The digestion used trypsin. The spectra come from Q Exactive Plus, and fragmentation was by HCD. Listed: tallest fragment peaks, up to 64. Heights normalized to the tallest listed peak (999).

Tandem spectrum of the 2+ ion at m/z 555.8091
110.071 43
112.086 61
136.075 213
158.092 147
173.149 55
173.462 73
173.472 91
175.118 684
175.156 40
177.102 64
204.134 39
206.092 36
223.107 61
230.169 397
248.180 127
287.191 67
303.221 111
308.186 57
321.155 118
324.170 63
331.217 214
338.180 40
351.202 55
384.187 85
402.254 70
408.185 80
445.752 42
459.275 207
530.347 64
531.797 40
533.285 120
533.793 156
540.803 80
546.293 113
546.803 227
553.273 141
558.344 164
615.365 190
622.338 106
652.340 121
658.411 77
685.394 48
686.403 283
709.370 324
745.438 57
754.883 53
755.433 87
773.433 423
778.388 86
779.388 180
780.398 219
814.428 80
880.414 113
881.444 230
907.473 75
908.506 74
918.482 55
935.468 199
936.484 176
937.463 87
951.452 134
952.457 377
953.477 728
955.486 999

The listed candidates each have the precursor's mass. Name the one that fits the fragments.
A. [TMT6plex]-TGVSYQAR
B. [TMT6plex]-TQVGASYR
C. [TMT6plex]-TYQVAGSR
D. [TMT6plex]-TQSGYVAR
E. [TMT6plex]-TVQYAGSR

Answer: B, [TMT6plex]-TQVGASYR.

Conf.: almost certain
Ions assigned:
  112.086 imm(R-NH3)
  136.075 imm(Y)
  158.092 y1-NH3
  175.118 y1
  230.169 tag ion
  303.221 a1
  321.155 y2-NH3
  331.217 b1
  338.180 y2
  408.185 y3-NH3
  459.275 b2
  530.347 a3
  546.803 p-H2O++
  553.273 y5
  558.344 b3
  615.365 b4
  652.340 y6
  658.411 a5
  686.403 b5
  745.438 a6
  773.433 b6
  780.398 y7
  918.482 b7-H2O